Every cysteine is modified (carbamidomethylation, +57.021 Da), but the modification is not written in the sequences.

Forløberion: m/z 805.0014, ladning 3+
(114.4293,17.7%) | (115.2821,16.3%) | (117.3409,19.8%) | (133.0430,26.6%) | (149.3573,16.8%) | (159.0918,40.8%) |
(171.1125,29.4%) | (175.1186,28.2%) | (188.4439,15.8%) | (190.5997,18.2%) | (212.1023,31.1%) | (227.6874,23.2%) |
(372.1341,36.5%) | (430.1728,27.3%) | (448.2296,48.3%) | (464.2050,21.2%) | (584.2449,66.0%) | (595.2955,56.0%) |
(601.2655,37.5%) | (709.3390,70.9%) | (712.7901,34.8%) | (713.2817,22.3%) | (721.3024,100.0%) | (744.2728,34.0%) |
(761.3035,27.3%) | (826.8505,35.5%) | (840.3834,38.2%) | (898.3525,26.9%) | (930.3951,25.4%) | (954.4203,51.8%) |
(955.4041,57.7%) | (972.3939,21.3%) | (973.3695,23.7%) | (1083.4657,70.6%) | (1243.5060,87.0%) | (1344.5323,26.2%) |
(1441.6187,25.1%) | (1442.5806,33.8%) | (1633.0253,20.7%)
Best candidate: AGDWK[Carbamyl]CPNPTCENMNFSWR
Reliability: 0.90
Molecular formula: C102H145N31O32S3
Mass error: -0.4 ppm
Backbone bonds with an ion: 13 of 18
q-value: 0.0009
Measured neutral mass: 2411.982 Da
Residues the ladder does not order: A1-W4, P7-N8, S17-W18
What each peak is:
(114.4293,17.7%) ? | (115.2821,16.3%) ? | (117.3409,19.8%) ? | (133.0430,26.6%) imm. C(cam) | (149.3573,16.8%) ? | (159.0918,40.8%) imm. W |
(171.1125,29.4%) ? | (175.1186,28.2%) y1 | (188.4439,15.8%) ? | (190.5997,18.2%) ? | (212.1023,31.1%) internal PN | (227.6874,23.2%) ? |
(372.1341,36.5%) internal CPN | (430.1728,27.3%) b4 | (448.2296,48.3%) y3 | (464.2050,21.2%) ? | (584.2449,66.0%) b5-NH3 | (595.2955,56.0%) y4 |
(601.2655,37.5%) b5 | (709.3390,70.9%) y5 | (712.7901,34.8%) y11-NH3(2+) | (713.2817,22.3%) ? | (721.3024,100.0%) y11(2+) | (744.2728,34.0%) b6-NH3 |
(761.3035,27.3%) b6 | (826.8505,35.5%) y13(2+) | (840.3834,38.2%) y6 | (898.3525,26.9%) y14-NH3(2+) | (930.3951,25.4%) ? | (954.4203,51.8%) y7 |
(955.4041,57.7%) ? | (972.3939,21.3%) b8 | (973.3695,23.7%) ? | (1083.4657,70.6%) y8 | (1243.5060,87.0%) y9 | (1344.5323,26.2%) y10 |
(1441.6187,25.1%) y11 | (1442.5806,33.8%) ? | (1633.0253,20.7%) ?

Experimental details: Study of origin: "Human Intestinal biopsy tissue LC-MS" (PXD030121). Organism: Homo sapiens. The sample: material: colon biopsy tissue; clinical group: severe ulcerative colitis; treatment: none (no infliximab history). The peptides come from proteins digested with trypsin. The spectra come from Orbitrap Exploris 480, and fragmentation was by HCD.